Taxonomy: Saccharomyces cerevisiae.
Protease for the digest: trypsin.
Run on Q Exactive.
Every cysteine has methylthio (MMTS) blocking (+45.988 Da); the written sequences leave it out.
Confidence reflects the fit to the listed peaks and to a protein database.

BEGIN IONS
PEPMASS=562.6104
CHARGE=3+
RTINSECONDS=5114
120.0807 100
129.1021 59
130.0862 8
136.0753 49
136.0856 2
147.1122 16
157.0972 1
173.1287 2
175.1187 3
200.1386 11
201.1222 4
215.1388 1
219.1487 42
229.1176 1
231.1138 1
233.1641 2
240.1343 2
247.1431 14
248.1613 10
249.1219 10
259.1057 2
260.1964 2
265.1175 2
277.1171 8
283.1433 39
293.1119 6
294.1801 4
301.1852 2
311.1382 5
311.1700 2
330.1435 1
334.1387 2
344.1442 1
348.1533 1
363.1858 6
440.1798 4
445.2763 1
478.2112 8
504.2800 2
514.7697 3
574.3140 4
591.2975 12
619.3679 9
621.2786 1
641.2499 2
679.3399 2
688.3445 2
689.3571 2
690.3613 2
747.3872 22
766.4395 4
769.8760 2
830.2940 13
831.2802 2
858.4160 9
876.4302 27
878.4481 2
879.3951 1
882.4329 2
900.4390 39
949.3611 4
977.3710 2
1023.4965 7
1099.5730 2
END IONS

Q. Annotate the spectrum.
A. y1 +K at 147.1122, y2 +L at 260.1964, y4 +NA at 445.2763, y5 +E at 574.3140, y8 +PND at 900.4390, y9++ +K at 514.7697, y10 +A at 1099.5730, y12++ +EF at 688.3445, y13++ +Y at 769.8760, b2 +FY at 311.1382, b3 +E at 440.1798, b10++ at 621.2786, y1-H2O at 129.1021, y1-NH3 at 130.0862, y8-H2O at 882.4329, y12-H2O++ at 679.3399, a2 at 283.1433, AK internal at 200.1386, EF-CO internal at 249.1219, EF-H2O internal at 259.1057, YE-CO internal at 265.1175, EF internal at 277.1171, YE internal at 293.1119, EFA-H2O internal at 330.1435, EFA internal at 348.1533, PNDENA internal at 641.2499, imm F at 120.0807, imm Y at 136.0753

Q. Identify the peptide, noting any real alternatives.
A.
1. FYEFAKPNDENALK, probability 99%

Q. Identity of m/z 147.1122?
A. m/z 147.1122 is due to y1, that is, the last residue (K), charge 1+.

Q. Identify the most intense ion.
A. That peak, m/z 120.0807, is imm F: the immonium ion of phenylalanine.

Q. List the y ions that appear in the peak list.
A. y1, y2, y4, y5, y8, y9, y10, y12 and y13.